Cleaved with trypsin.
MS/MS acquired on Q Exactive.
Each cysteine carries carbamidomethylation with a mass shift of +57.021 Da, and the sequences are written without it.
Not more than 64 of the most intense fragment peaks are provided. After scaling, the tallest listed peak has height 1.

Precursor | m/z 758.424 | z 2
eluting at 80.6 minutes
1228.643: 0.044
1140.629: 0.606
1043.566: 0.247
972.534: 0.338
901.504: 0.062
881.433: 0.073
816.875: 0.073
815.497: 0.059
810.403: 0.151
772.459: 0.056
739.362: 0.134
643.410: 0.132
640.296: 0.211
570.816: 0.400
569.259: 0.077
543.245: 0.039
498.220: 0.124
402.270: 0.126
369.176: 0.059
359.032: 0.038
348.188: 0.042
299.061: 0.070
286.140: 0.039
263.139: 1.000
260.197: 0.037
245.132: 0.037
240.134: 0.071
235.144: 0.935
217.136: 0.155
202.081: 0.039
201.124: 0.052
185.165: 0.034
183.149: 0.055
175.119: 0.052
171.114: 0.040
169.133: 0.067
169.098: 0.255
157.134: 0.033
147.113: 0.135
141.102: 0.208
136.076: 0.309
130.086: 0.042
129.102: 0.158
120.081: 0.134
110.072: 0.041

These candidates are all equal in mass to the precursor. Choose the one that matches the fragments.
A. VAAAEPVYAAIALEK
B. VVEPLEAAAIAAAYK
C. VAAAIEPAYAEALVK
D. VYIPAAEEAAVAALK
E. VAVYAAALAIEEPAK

The peptide is VYIPAAEEAAVAALK (D). Ion matches (b and y): 2 for A, 1 for B, 2 for C, 11 for D and 2 for E.

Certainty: 0.99
Interpreted peaks:
129.10 → y1-18
130.09 → y1-17
136.08 → imm Y
141.10 → int. PA-28
147.11 → y1
169.10 → int. PA
171.11 → int. AV
235.14 → a2
240.13 → int. PAA
260.20 → y2
263.14 → b2
369.18 → int. PAAE
402.27 → y4
498.22 → int. PAAEE
569.26 → int. PAAEEA
570.82 → y12(2+)
643.41 → y7
772.46 → y8
901.50 → y9
972.53 → y10
1043.57 → y11
1140.63 → y12